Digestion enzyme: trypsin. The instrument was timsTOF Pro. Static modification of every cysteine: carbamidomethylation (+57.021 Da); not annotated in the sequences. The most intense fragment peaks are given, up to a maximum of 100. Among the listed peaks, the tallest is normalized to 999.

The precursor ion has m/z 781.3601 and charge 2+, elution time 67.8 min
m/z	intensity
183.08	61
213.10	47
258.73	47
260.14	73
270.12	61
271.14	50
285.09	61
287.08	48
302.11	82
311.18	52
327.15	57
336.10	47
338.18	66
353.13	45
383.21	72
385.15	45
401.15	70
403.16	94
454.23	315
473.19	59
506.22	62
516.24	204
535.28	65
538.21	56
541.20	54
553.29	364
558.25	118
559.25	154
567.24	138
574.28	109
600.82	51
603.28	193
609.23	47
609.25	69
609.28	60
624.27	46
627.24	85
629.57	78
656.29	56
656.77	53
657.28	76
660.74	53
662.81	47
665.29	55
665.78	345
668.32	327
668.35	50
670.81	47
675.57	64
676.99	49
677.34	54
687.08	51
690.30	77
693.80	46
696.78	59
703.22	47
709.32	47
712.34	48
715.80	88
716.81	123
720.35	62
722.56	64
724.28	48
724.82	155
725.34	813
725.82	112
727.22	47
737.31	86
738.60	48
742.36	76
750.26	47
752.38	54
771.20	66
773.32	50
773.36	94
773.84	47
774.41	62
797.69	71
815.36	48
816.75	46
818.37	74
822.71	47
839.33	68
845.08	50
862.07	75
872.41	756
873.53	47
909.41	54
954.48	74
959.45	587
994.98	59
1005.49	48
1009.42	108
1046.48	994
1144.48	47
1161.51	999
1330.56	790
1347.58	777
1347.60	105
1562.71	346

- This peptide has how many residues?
  Residue count: 14.

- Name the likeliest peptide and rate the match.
  #1 LTWDSSFGDVSGYK: 99%

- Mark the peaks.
  internal WD = 302.11 | b3-H2O = 383.21 | internal TWD = 403.16 | y4 = 454.23 | b4 = 516.24 | y5-H2O = 535.28 | y5 = 553.29 | b5 = 603.28 | y12-H2O 2+ = 665.29 | y12-NH3 2+ = 665.78 | y6 = 668.32 | b6 = 690.30 | y13-H2O 2+ = 715.80 | y13 2+ = 724.82 | y7 = 725.34 | y8 = 872.41 | y9 = 959.45 | b9 = 1009.42 | y10 = 1046.48 | y11-NH3 = 1144.48 | y11 = 1161.51 | y12-NH3 = 1330.56 | y12 = 1347.58

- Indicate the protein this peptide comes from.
  LOW QUALITY PROTEIN: collagen alpha-1(XII) chain (LOC106607687, A0A1S3S7Q4, Salmo salar), residues 350 to 363 (shared; other genes: 1).